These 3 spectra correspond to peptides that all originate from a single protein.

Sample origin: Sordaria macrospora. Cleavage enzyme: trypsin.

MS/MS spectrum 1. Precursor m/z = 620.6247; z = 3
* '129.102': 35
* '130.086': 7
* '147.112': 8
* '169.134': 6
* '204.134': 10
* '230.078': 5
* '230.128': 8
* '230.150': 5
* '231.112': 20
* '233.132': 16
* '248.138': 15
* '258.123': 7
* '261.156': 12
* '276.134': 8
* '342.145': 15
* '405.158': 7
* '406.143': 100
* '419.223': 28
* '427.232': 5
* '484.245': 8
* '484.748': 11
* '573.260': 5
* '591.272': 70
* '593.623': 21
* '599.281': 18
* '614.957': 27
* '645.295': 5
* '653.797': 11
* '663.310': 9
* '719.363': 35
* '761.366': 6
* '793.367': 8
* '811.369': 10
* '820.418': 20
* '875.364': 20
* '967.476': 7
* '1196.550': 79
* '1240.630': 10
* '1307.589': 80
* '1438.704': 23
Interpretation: QFM[Oxidation]IQGGDFTKGDGTGGK
ID confidence: 99%
Alternative assignments: nothing close
Assigned peaks:
y1 147.11
y2 204.13
y3 261.16
y5 419.22
y7 591.27
y8 719.36
y9 820.42
y10 967.48
y10++ 484.25
y13 1196.55
b2 276.13
y1-H2O 129.10
y1-NH3 130.09
y7-H2O 573.26
y14-NH3 1307.59
b2-H2O 258.12
b3-H2O 405.16
b3-NH3 406.14
b8-H2O 875.36
a2 248.14
int(GGD) 230.08
int(TK) 230.15

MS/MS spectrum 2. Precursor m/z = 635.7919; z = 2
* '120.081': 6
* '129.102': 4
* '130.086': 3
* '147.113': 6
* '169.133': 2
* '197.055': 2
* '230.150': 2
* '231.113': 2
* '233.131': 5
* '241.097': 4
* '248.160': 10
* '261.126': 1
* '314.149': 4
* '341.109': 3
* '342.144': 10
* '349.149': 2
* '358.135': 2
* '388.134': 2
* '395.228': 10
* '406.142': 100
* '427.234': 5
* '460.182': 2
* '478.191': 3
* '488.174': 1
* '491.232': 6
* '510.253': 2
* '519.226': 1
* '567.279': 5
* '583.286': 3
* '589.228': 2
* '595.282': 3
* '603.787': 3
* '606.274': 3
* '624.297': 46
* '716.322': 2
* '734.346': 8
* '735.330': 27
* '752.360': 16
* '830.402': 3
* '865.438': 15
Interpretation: [Gln->pyro-Glu]-QFM[Oxidation]IQGGDFTK
ID confidence: 99%
Alternative assignments: nothing close
Assigned peaks:
y1 147.11
y2 248.16
y3 395.23
y4 510.25
y5 567.28
y6 624.30
y7 752.36
y8 865.44
b3 406.14
b4 519.23
y1-H2O 129.10
y1-NH3 130.09
y2-H2O 230.15
y7-H2O 734.35
y7-NH3 735.33
b2-H2O 241.10
b3-CH4SO 342.14
b3-H2O 388.13
b5-CH4SO 583.29
a2 231.11
a4 491.23
parent-CH4SO++ 603.79
int(M[Oxidation]I-CO) 233.13
int(M[Oxidation]I) 261.13
int(QGGD) 358.14
immonium F 120.08

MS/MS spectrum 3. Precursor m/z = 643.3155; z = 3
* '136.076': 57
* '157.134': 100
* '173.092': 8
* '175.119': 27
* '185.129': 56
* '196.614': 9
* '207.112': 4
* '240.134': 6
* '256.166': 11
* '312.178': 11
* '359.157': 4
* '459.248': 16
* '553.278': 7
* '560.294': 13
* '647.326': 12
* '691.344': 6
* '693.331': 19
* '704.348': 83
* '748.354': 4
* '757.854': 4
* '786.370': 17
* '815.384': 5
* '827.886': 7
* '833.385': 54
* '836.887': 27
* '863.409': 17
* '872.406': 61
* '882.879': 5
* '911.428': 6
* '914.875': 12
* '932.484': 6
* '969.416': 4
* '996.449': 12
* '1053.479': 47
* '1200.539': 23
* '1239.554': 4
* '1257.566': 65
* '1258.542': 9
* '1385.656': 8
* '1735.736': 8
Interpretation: ALATGEKGFGYEGSTFHR
ID confidence: 99%
Alternative assignments: nothing close
Assigned peaks:
y1 175.12
y2 312.18
y3 459.25
y4 560.29
y5 647.33
y6 704.35
y7 833.39
y8 996.45
y9 1053.48
y10 1200.54
y11 1257.57
y12 1385.66
y12++ 693.33
y13++ 757.85
y14++ 786.37
y15++ 836.89
y16++ 872.41
b2 185.13
b3 256.17
b10 932.48
y7-H2O 815.38
y11-H2O 1239.55
y15-H2O++ 827.89
y16-H2O++ 863.41
a2 157.13
int(AT) 173.09
int(ATGE) 359.16
immonium Y 136.08

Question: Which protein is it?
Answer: Peptidyl-prolyl cis-trans isomerase (SMACR_07541, A0A8S8ZZB6).

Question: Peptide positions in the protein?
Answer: ALATGEKGFGYEGSTFHR (69-86), QFMIQGGDFTK (90-100), QFMIQGGDFTKGDGTGGK (90-107).

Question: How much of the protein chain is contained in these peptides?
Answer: They account for 36 of the protein's 207 residues (17%).